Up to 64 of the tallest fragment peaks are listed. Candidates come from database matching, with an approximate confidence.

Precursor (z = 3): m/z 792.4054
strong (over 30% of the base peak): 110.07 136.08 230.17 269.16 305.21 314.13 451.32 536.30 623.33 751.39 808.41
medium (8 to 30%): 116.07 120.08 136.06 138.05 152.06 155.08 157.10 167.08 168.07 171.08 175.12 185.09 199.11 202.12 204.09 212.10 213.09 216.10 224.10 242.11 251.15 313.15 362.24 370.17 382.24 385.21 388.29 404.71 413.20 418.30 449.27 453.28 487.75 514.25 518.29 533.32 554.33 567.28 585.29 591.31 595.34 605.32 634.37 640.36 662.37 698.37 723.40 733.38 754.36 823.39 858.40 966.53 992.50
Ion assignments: 269.16: y2+; 382.24: y3+; 453.28: y4+; 554.33: y5+; 966.53: y9+; 362.24: b1+; 449.27: b2+; 536.30: b3+; 623.33: b4+; 751.39: b5+; 808.41: b6+; 992.50: b8+; 251.15: y2-H2O+; 518.29: b3-H2O+; 605.32: b4-H2O+; 733.38: b5-H2O+; 595.34: a4+; 723.40: a5+; 155.08: int GP; 157.10: int PS-CO; 167.08: int PS-H2O; 185.09: int PS; 199.11: int TP; 216.10: int SQ; 224.10: int GPS-H2O; 242.11: int GPS; 313.15: int PSQ; 314.13: int PTD; 370.17: int SQGP; 413.20: int PTDV; 514.25: int PTDVT; 585.29: int PTDVTA; 110.07: immonium H; 305.21: cleaved tag
Sequence: (+304.21)-GSSSQGPSQTSTPTDVTAIHL (confident, 99%)
Intensity explained: 66%
Cleavages seen: 12 of 20
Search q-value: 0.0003

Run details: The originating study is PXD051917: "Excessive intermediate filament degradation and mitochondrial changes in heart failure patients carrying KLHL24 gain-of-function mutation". The sample was obtained from Homo sapiens. The protease used was trypsin. MS2 spectra: HCD, acquired on Orbitrap Exploris 480.